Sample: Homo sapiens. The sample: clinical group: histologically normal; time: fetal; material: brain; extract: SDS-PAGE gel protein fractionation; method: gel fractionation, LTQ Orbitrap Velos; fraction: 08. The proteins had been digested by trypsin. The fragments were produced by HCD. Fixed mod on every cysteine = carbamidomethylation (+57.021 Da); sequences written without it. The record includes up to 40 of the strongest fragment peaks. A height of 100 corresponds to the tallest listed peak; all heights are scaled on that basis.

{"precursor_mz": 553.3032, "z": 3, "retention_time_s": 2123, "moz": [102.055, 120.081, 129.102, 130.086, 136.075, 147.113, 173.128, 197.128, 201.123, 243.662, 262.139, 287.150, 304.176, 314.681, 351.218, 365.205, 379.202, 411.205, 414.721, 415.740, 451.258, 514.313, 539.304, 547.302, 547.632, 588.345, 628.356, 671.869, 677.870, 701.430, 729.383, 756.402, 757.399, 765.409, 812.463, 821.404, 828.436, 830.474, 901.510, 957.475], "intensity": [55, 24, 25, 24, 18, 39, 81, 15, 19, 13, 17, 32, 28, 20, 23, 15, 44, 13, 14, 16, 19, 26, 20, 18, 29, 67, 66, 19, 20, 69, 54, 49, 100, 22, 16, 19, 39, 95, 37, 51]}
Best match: FRPLNEAEILRGDK (70%); FRPLNQ(+0.98)AEILRGDK (20%)
Another sequence also explains some of the peaks.
Fragment annotation for the leading candidate: imm E = 102.06; imm F = 120.08; y1-H2O = 129.10; y1-NH3 = 130.09; y1 = 147.11; y2 = 262.14; b2-NH3 = 287.15; b2 = 304.18; b5++ = 314.68; y6++ = 351.22; b6++ = 379.20; b7++ = 414.72; y7++ = 415.74; y8++ = 451.26; b4 = 514.31; p-H2O+++ = 547.30; p-NH3+++ = 547.63; y5 = 588.35; b5 = 628.36; y12++ = 677.87; y6 = 701.43; b13++ = 756.40; b6 = 757.40; y7-H2O = 812.46; b7 = 828.44; y7 = 830.47; y8 = 901.51; b8 = 957.48